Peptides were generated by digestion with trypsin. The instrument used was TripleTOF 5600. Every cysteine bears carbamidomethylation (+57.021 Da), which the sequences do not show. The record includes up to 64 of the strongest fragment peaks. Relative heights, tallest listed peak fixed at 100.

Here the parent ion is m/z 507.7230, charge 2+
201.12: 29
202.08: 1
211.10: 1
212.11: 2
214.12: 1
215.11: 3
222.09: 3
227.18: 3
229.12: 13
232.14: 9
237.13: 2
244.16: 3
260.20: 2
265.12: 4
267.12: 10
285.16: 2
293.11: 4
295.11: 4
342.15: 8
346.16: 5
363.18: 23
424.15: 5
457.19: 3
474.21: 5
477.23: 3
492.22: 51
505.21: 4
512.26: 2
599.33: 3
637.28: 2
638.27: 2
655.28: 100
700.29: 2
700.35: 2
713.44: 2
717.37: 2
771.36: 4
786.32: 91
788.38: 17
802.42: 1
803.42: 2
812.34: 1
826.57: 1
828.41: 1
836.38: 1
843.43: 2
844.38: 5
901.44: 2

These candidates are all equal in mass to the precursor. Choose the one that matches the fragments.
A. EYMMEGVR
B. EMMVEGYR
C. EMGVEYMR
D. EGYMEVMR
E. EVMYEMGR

Option E. Matched b and y ion counts: 2 for A, 0 for B, 0 for C, 0 for D and 6 for E.

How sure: firm
Assignments: {"y5+": 655.28, "y6+": 786.32, "y4+": 492.22, "a2+": 201.12, "y3+": 363.18, "b2+": 229.12, "internal MY-CO": 267.12, "y2+": 232.14, "b3-H2O+": 342.15, "internal MYE": 424.15, "y4-H2O+": 474.21, "y3-NH3+": 346.16, "internal YE": 293.11, "internal YE-CO": 265.12, "internal MY": 295.11, "b4-H2O+": 505.21, "y2-NH3+": 215.11, "y5-NH3+": 638.27, "y5-H2O+": 637.28}